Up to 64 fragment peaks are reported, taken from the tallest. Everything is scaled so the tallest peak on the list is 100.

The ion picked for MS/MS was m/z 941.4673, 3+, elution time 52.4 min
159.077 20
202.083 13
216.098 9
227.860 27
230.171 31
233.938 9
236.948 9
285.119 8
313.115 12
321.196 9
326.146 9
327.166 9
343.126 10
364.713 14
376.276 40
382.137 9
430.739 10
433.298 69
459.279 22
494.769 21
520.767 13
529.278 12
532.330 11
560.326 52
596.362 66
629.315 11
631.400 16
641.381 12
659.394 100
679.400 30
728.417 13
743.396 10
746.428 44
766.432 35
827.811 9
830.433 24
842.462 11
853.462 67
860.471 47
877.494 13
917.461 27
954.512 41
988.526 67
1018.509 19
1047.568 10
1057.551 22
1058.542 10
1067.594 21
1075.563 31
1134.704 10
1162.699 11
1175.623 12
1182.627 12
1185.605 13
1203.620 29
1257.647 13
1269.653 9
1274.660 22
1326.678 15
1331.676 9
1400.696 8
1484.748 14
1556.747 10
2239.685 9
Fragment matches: int(GT) at 159.08, int(SN) at 202.08, int(QS) at 216.10, intact tag at 230.17, y1 at 376.28, y2 at 433.30, b2 at 459.28, a3 at 532.33, b3 at 560.33, y3 at 596.36, a4 at 631.40, b4-H2O at 641.38, b4 at 659.39, y4-CH4SO at 679.40, b5-H2O at 728.42, y4 at 743.40, b5 at 746.43, y5-CH4SO at 766.43, y5 at 830.43, b6-H2O at 842.46, y6-CH4SO at 853.46, b6 at 860.47, y6 at 917.46, y7-CH4SO at 954.51, b7 at 988.53, y7 at 1018.51, a8 at 1047.57, b8-H2O at 1057.55, b8-NH3 at 1058.54, y8-CH4SO at 1067.59, b8 at 1075.56, a9 at 1175.62, y9-CH4SO at 1182.63, b9-H2O at 1185.61, b9 at 1203.62, y10-CH4SO at 1269.65, b10 at 1274.66, y11-CH4SO at 1326.68, b11 at 1331.68, y13-CH4SO at 1484.75
Top hit: (+229.16)-TQTVSNQSQAGTGSDLTSSM(+15.99)YGK(+229.16) (confidence 0.99)
Mods: a TMT 6/10/11-plex tag on the N-terminus, oxidation on M20 and a TMT 6/10/11-plex tag on K23
Calculated monoisotopic mass: 2821.3806 Da
Error: -0.2 ppm
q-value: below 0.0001
Protein's organism: Drosophila melanogaster
Neutral mass: 2821.380 Da
Residues whose order the peaks leave open: T1-Q2, T12-L16

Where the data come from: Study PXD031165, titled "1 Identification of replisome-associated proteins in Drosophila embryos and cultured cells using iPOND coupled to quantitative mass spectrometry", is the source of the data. Sample origin: Drosophila melanogaster. The sample: extract: iPOND streptavidin pull-down of EdU-labelled nascent chromatin; multiplexed conditions: EdU pulse and thymidine chase replicates. The protease used was trypsin. Fragment ions were generated by HCD.